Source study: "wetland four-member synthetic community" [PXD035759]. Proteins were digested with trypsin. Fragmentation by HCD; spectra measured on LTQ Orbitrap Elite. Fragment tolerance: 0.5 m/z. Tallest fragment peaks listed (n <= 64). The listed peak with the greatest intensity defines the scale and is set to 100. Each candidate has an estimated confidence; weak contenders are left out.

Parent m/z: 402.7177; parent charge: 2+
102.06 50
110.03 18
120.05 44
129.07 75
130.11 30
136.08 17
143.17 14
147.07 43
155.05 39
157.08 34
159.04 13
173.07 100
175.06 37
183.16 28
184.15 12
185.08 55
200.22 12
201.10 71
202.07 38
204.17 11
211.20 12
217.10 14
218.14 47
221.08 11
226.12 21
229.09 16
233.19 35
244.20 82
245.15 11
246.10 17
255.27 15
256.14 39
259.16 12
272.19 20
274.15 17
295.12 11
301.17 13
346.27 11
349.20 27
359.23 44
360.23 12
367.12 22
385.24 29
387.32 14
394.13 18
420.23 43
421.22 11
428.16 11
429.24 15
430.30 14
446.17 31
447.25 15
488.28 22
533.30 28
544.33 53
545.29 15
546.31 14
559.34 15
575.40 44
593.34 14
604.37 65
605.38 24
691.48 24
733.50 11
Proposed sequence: AEALAMAK
Reliability: firm
Mods: none; Mass error: -0.3 ppm; Cleavages seen: 7 of 7; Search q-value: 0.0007; Species: Ruminiclostridium cellulolyticum; Termini: one end was not made by the enzyme
Peaks accounted for: y(1) at 147.07; y(2) at 218.14; y(3) at 349.20; y(4) at 420.23; y(5) at 533.30; y(6) at 604.37; y(7) at 733.50; b(2) at 201.10; b(3) at 272.19; b(4) at 385.24; y(1)-H2O at 129.07; b(2)-H2O at 183.16; a(2) at 173.07; a(3) at 244.20; b(4)-H2O or y(7)++ at 367.12; y(4) isotope at 421.22; y(6) isotope at 605.38